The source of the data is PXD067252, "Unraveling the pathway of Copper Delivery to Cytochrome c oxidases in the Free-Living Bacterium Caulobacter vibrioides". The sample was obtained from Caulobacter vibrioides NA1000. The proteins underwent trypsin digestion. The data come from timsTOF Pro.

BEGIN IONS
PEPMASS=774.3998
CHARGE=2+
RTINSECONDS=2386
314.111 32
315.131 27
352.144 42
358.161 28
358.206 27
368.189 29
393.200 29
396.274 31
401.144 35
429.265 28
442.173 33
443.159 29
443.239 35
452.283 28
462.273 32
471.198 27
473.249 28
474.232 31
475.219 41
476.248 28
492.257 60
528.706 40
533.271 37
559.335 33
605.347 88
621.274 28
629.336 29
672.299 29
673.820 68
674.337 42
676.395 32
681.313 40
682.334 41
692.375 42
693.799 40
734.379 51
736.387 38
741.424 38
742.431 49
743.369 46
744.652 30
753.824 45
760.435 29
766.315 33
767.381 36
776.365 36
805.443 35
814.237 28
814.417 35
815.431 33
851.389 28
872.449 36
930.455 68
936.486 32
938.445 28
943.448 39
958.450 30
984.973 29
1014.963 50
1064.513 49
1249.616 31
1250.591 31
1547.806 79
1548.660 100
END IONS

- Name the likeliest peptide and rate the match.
  ALLGEQMAEIGLM[Oxidation]R
Estimated probability: 99%

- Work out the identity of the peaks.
  492.257 -> y4, 605.347 -> y5, 734.379 -> y6, 1064.513 -> y9, 1250.591 -> y11, 682.334 -> y12^2, 743.369 -> b7, 814.417 -> b8, 943.448 -> b9, 741.424 -> y7-64, 673.820 -> y12-17^2

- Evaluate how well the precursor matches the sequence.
  +0.2 ppm, based on a calculated m/z of 774.3996.

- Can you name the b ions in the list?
  b7, b8 and b9.

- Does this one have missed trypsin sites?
  None present.